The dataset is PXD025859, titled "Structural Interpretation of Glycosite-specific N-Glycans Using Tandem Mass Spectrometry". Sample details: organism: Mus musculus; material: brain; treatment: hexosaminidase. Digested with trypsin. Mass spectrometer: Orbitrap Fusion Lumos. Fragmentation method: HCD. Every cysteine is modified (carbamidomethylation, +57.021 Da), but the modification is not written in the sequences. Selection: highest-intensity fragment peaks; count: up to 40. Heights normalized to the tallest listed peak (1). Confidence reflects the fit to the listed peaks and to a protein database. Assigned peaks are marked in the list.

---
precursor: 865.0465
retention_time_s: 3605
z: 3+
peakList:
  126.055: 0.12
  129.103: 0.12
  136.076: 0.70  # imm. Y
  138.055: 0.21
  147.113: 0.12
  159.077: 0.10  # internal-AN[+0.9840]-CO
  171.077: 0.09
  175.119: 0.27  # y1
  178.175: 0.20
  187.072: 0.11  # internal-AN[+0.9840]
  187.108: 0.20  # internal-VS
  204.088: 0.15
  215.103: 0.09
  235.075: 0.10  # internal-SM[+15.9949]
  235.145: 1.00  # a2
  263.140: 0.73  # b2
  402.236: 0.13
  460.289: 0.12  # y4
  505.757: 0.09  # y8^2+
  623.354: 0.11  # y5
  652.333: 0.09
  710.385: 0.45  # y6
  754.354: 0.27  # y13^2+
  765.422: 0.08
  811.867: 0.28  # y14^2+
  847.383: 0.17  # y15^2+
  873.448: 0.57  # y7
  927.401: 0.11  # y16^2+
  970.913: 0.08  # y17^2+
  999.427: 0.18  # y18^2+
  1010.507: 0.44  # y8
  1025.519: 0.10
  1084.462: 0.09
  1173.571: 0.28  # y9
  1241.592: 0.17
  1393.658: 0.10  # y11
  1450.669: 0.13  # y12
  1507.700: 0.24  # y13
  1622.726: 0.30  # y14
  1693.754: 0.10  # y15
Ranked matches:
* YVVSM[+15.9949]GSCAN[+0.9840]GGGYYHYSYSVVR | almost certain
PTMs: oxidation on M5 and deamidation on N10; Precursor mass error: +4.9 ppm; Explained intensity: 80%; Backbone bonds with an ion: 16 of 22; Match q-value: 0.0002; Measured neutral mass: 2592.118 Da